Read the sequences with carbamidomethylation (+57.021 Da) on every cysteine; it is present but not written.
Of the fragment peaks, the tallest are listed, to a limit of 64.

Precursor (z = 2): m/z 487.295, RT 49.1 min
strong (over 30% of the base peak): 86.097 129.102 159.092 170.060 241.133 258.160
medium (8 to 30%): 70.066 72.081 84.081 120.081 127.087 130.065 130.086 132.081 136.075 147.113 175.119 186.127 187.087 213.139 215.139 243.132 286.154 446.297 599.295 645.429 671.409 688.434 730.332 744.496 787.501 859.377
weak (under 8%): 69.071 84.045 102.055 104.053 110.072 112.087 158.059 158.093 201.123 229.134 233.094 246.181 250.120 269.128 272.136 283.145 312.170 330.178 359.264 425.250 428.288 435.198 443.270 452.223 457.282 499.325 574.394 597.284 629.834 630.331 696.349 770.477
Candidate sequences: {"WVAK(+43.01)SLVK": "fair"}
Fragment ions:
mz,ion
147.113,y1
246.181,y2
359.264,y3
446.297,y4
688.434,y6
787.501,y7
286.154,b2
129.102,y1-H2O
130.086,y1-NH3
428.288,y4-H2O
215.139,y4-NH3 2+
671.409,y6-NH3
770.477,y7-NH3
258.160,a2
201.123,internal-SL
330.178,internal-AK(+43.01)S
72.081,imm V
84.081,imm K-NH3
86.097,imm L/I
159.092,imm W

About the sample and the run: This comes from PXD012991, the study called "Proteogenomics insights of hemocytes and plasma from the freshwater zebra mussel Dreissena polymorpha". Organism of origin: Dreissena polymorpha. Enzyme: trypsin. Tandem mass spectra were obtained on Q Exactive.